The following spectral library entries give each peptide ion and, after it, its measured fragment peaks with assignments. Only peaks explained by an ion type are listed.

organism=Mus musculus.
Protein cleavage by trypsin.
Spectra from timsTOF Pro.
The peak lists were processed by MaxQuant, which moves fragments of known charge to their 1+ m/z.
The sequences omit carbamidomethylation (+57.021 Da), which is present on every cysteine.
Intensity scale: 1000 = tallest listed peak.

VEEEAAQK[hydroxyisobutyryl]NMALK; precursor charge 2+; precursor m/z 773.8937
-----
331.24  39 [y3]
358.16  32 [b3]
401.17  12 [internal EEAA]
459.17  17 [internal EEEA]
462.27  18 [y4]
558.24  65 [b5]
576.32  89 [y5]
724.36  61 [y12++]
739.32  10 [b7-H2O]
757.33  61 [b7]
790.45  167 [y6]
918.51  156 [y7]
971.47  59 [b8]
989.55  152 [y8]
1060.58  122 [y9]
1189.63  25 [y10]
1216.56  15 [b10]
1287.58  13 [b11]
1301.64  24 [y11-NH3]
1318.67  120 [y11]
1400.67  26 [b12]
1546.78  1000 [precursor]
-----
Est. probability: 90%

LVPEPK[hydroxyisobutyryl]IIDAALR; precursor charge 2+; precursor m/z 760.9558
-----
227.10  10 [internal PE]
651.37  10 [internal PEPK[hydroxyisobutyryl]I]
658.38  18 [y6]
771.47  31 [y7]
985.61  12 [y8]
1082.65  239 [y9]
1290.72  11 [y11-H2O]
1308.75  1000 [y11]
1407.82  17 [y12]
1520.90  143 [precursor]
-----
Est. probability: 90%